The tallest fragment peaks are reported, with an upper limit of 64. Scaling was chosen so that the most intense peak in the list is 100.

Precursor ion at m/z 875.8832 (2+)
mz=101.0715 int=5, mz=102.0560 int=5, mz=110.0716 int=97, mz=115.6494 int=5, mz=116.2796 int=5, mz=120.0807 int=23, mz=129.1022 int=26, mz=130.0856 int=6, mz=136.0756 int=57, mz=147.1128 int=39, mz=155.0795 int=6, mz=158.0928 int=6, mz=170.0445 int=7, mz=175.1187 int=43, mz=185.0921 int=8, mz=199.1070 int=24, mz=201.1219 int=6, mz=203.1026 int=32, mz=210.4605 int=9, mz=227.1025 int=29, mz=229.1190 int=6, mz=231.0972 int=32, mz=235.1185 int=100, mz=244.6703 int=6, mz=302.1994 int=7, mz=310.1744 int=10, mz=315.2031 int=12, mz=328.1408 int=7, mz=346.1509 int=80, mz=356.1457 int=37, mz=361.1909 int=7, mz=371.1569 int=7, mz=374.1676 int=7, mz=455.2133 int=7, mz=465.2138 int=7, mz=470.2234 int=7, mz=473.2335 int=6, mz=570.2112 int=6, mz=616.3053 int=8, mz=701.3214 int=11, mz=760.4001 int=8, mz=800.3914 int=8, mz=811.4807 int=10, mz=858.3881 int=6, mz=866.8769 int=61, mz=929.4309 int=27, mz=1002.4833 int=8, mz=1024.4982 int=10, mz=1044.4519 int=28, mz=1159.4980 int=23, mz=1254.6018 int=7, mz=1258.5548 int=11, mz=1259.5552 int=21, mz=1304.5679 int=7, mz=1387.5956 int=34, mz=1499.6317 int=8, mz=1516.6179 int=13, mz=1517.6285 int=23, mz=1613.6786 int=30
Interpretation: HPEEVDDEVFYSER - 99%
Mods: none; Calculated mass: 1749.7482 Da; Error: +2.1 ppm; From protein: ornithine carbamoyltransferase (PHATRDRAFT_30514, B7GBF1); Species: Phaeodactylum tricornutum; Neutral mass: 1749.752 Da
Fragment annotation:
imm. E 102.0560
imm. H 110.0716
imm. F 120.0807
imm. Y 136.0756
y1-NH3 158.0928
y1 175.1187
internal-PE-CO 199.1070
internal-EV-CO 201.1219
internal-PE 227.1025
internal-EV 229.1190
b2 235.1185
b3-H2O 346.1509
internal-PEE 356.1457
y3-NH3 374.1676
internal-PEEV 455.2133
y7++ 465.2138
y5 701.3214
y6 800.3914
p-H2O++ 866.8769
y7 929.4309
y8 1044.4519
y9 1159.4980
y10 1258.5548
y11 1387.5956
y12-NH3 1499.6317
y12 1516.6179
y12 isotope 1517.6285
y13 1613.6786

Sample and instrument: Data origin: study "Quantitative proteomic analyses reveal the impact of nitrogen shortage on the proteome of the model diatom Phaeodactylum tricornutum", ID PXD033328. The specimen is from Phaeodactylum tricornutum. Sample details: strain: Pt1 CCMP2561; material: cells; time: 7 days. Proteolysis: trypsin. Acquisition: HCD on Q Exactive HF.